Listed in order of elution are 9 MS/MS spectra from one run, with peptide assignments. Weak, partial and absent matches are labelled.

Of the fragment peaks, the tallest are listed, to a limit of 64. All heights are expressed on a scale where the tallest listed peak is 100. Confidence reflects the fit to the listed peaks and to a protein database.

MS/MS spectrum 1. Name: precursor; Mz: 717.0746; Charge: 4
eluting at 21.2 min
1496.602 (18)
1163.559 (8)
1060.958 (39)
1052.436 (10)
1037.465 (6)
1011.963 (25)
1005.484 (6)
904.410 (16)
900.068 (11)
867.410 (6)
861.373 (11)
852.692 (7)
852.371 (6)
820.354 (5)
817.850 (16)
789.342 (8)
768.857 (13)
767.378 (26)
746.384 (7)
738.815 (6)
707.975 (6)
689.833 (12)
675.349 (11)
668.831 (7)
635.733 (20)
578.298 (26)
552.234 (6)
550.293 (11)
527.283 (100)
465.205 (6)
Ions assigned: y11²⁺ = 552.234, y16-H3PO4²⁺ = 689.833, y16²⁺ = 738.815, b17²⁺ = 767.378, y18-H3PO4²⁺ = 768.857, y17²⁺ = 789.342, y18²⁺ = 817.850, y19-H2O²⁺ = 852.371, y19²⁺ = 861.373, y11-H3PO4 = 1005.484, y24-H3PO4²⁺ = 1011.963, y24-NH3²⁺ = 1052.436, y24²⁺ = 1060.958, y13-H3PO4 = 1163.559
Best match: APPQTHLPSGASSGTGSASATHGGGS(ph)PPGTR
Probability: 80%
Close rivals: APPQTHLPSGASSGTGSASATHGGGSPPGT(ph)R (confidence 5%)
The fragments leave the site open.

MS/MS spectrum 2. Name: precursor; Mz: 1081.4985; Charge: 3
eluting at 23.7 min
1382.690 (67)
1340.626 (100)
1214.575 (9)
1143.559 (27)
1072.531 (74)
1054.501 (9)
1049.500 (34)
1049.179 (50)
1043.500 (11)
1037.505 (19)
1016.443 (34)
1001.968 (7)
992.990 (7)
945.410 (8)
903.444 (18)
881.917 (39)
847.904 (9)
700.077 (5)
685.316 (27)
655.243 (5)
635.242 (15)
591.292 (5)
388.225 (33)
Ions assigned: y4 = 388.225, b16-H3PO4²⁺ = 881.917, b8 = 945.410, b9 = 1016.443, y11-H2O = 1054.501, y11 = 1072.531, y12 = 1143.559, b12 = 1340.626, y15 = 1382.690
Best match: (ac)-MEEGGRDKAPVQPQQS(ph)PAAAPGGTDEKPSGK
Probability: 60%

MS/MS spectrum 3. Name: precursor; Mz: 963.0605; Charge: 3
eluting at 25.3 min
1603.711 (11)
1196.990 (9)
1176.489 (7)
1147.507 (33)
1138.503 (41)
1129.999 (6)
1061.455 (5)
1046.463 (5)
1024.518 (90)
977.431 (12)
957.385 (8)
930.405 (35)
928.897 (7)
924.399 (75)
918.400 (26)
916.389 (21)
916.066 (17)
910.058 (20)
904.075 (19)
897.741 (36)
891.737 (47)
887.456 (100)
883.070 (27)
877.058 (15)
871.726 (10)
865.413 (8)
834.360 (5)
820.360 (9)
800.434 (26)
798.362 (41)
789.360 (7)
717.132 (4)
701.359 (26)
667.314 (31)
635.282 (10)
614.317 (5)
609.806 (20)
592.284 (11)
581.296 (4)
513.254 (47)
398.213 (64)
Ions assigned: b4-H3PO4 = 398.213, y11²⁺ = 581.296, y12²⁺ = 609.806, y6 = 614.317, y13²⁺ = 667.314, y7 = 701.359, y15-H2O²⁺ = 789.360, y15²⁺ = 798.362, y8 = 800.434, y9 = 887.456, precursor-H3PO4³⁺ = 930.405, precursor-NH3³⁺ = 957.385, y19²⁺ = 977.431, y10 = 1024.518, y23-H3PO4²⁺ = 1147.507
Best match: RATS(ph)PSSS(ph)VSGDFDDGHHSVSTPGPSR
Probability: 30%
Close rivals: RATS(ph)PSS(ph)SVSGDFDDGHHSVSTPGPSR (confidence 20%); RATS(ph)PS(ph)SSVSGDFDDGHHSVSTPGPSR (confidence 20%); RATS(ph)PSSSVS(ph)GDFDDGHHSVSTPGPSR (confidence 15%)
The fragments leave the site open.

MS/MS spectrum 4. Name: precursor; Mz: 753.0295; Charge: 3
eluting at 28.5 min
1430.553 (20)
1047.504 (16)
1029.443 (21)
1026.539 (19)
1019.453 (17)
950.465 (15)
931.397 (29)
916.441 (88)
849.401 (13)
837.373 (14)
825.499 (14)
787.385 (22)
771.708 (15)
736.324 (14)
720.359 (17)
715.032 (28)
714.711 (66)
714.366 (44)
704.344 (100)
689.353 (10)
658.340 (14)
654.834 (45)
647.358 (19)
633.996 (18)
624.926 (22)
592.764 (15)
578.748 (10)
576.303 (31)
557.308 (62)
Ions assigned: y6 = 557.308, y7 = 658.340, precursor-H3PO4³⁺ = 720.359, y8 = 787.385, y9 = 916.441, y10-H2O = 1026.539
Best match: ELQSKEFLS(ph)AKEETPGAGQK
Probability: 30%
Close rivals: ELQS(ph)KEFLSAKEETPGAGQK (confidence 25%)
The fragments leave the site open.

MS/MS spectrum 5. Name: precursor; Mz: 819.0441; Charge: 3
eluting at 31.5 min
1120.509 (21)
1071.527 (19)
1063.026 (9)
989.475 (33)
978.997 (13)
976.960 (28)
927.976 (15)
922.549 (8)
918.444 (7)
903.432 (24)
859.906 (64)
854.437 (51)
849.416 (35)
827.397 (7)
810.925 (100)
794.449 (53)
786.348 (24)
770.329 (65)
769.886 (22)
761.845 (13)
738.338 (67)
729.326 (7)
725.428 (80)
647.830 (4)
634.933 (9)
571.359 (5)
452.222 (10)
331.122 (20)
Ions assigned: b3 = 331.122, y5 = 571.359, y7 = 725.428, y8-H3PO4 = 794.449, y16-H3PO4²⁺ = 810.925, y17-H3PO4²⁺ = 854.437, y16²⁺ = 859.906, y17²⁺ = 903.432, y9-H3PO4 = 922.549, y18-H3PO4²⁺ = 927.976, y18²⁺ = 976.960, y21-H3PO4²⁺ = 1071.527, y21²⁺ = 1120.509
Best match: SQDATFSPGSEQAEKS(ph)PGPIVSR
Probability: 90%

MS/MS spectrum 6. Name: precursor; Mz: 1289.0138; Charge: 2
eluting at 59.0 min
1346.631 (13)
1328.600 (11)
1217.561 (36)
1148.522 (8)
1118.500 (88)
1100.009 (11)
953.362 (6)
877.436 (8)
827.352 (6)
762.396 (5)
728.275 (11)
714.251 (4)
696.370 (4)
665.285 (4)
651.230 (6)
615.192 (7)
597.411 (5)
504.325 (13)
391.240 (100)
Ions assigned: y3 = 391.240, y4 = 504.325, y6 = 762.396, y7 = 877.436, b8-NH3 = 953.362, y10-H3PO4 = 1118.500, y11-H3PO4 = 1217.561, y12-H3PO4 = 1346.631
Best match: YGVYEDENYEVGS(ph)DDEEIPFK
Probability: 90%

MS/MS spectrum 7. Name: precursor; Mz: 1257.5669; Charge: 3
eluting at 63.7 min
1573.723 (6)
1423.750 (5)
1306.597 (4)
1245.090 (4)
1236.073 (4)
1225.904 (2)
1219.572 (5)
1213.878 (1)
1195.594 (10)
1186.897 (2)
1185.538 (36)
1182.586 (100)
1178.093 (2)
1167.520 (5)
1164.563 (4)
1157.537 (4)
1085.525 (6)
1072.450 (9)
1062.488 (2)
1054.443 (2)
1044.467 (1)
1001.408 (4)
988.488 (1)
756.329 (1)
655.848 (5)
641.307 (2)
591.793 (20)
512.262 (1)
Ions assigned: b4 = 512.262, y12²⁺ = 591.793, b5 = 641.307, y13²⁺ = 655.848, b6 = 756.329, y10 = 988.488, b8 = 1001.408, b9-H2O = 1054.443, b9 = 1072.450, y11 = 1085.525, a10 = 1157.537, y12-H2O = 1164.563, b10-H2O = 1167.520, y12 = 1182.586, b10 = 1185.538, y14 = 1423.750
Best match: HNLFEDNMALPS(ph)ESVSS(ph)LTDLKPPTGSNQASPAR
Probability: 10%
Close rivals: HNLFEDNMALPS(ph)ESVS(ph)SLTDLKPPTGSNQASPAR (confidence 10%); HNLFEDNMALPSES(ph)VSS(ph)LTDLKPPTGSNQASPAR (confidence 10%); HNLFEDNMALPSES(ph)VS(ph)SLTDLKPPTGSNQASPAR (confidence 10%)
The fragments leave the site open.

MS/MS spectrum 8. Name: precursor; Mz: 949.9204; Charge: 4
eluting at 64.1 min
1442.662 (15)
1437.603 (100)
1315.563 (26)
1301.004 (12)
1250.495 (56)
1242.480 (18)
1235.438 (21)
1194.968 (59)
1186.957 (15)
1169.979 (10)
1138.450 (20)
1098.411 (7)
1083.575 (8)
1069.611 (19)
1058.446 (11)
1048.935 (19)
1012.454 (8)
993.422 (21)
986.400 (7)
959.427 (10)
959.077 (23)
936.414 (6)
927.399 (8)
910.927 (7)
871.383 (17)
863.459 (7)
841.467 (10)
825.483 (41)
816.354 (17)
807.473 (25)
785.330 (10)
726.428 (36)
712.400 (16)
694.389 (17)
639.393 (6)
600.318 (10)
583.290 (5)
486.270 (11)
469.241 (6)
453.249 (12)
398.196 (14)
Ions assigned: internal QIPF = 486.270, internal PFLQN = 600.318, y5 = 639.393, b8-H2O = 694.389, b8 = 712.400, y6 = 726.428, b9-H2O = 807.473, b9 = 825.483, y7 = 841.467, y15-H3PO4²⁺ = 871.383, y17-H3PO4²⁺ = 993.422, b11 = 1069.611, y9 = 1083.575, y18-NH3²⁺ = 1098.411, y19²⁺ = 1186.957, y20-H3PO4²⁺ = 1194.968, y20-NH3²⁺ = 1235.438, y22-H3PO4²⁺ = 1315.563, y24-H3PO4²⁺ = 1437.603, y12 = 1442.662
Best match: LGGSVLGQIPFLQNC(cam)EDEDS(ph)DEDDELDSVQHKK
Probability: 90%

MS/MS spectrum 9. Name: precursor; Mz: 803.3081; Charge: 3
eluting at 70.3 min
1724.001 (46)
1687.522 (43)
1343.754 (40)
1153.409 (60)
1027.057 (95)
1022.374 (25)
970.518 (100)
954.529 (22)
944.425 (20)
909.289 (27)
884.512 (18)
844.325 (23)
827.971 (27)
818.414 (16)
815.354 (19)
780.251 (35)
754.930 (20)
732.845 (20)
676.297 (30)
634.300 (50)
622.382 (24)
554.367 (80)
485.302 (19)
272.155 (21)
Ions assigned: y6 = 780.251, y7 = 909.289, b9-H3PO4 = 944.425, y8 = 1022.374, y9 = 1153.409
Best match: GWSTSENS(ph)LNVMLESHMDC(cam)M
Probability: 35%
Close rivals: GWSTS(ph)ENSLNVMLESHMDC(cam)M (confidence 20%); GWS(ph)TSENSLNVMLESHMDC(cam)M (confidence 20%); GWST(ph)SENSLNVMLESHMDC(cam)M (confidence 15%)
The fragments leave the site open.

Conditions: Taxonomy: Homo sapiens. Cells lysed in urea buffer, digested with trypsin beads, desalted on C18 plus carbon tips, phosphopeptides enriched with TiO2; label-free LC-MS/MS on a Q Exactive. Proteins were digested with trypsin. Spectrometer: Q Exactive.